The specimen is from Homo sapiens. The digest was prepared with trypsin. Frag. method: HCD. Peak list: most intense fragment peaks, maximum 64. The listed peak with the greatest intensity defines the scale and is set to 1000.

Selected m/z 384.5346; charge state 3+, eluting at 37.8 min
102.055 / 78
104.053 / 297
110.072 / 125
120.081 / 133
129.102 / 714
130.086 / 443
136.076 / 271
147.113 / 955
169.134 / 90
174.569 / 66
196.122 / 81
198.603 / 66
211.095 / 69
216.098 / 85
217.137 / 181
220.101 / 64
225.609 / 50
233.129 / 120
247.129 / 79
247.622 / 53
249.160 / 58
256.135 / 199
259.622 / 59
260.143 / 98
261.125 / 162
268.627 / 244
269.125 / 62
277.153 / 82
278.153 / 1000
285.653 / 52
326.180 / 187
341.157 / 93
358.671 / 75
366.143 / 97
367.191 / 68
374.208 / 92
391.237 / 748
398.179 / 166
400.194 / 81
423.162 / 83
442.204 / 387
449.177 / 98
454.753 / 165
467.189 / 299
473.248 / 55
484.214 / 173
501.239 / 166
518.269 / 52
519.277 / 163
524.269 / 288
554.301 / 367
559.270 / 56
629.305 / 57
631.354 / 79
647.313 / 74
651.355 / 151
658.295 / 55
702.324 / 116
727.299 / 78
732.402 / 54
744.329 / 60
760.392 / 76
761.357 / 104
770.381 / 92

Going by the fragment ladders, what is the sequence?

Precursor at m/z 384.5346 and 3+, hence neutral mass 1150.582 Da.

y-ion ladder, read starting at the C-terminus, from H2O plus a proton (19.018):
y1 147.113: +128.095 = K
y2 278.153: +131.040 = M
y3 391.237: +113.084 = L/I
y4 554.301: +163.064 = Y
y5 651.355: +97.054 = P
Intact peptide (MH+) less the final y ion: 500.23 = unidentified residues

b ions, from the N-terminus, starting at a proton (1.007):
b? 400.194: +399.187 = unidentified residues
b? 501.239: +101.045 = T
b? 761.357: +260.118 = possibly L/I + M(+15.99), or P + Y (order not shown)
Interval from the last b ion to the full peptide (MH+ less H2O): 372.22 = unidentified residues

So far the sequence reads [399.187 Da]TPYLMK, with masses in place of the unread parts. I and L are not distinguished.

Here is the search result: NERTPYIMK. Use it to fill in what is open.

The gap of 399.187 is NER, calculated 399.187.
The whole peptide comes to 1150.580 Da, against 1150.582 measured.

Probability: 0.99
Annotated peaks: 147.11 y1, 278.15 y2, 391.24 y3, 196.12 y3++, 554.30 y4, 651.36 y5, 326.18 y5++, 454.75 y7++, 519.28 y8++, 400.19 b3, 501.24 b4, 761.36 b6, 129.10 y1-H2O, 130.09 y1-NH3, 260.14 y2-H2O, 261.13 y2-NH3, 374.21 y3-NH3, 484.21 b4-NH3, 744.33 b6-NH3, 216.10 a2, 473.25 a4, 249.16 YI-CO internal, 277.15 YI internal, 518.27 RTPY internal, 102.06 imm. E, 104.05 imm. M, 136.08 imm. Y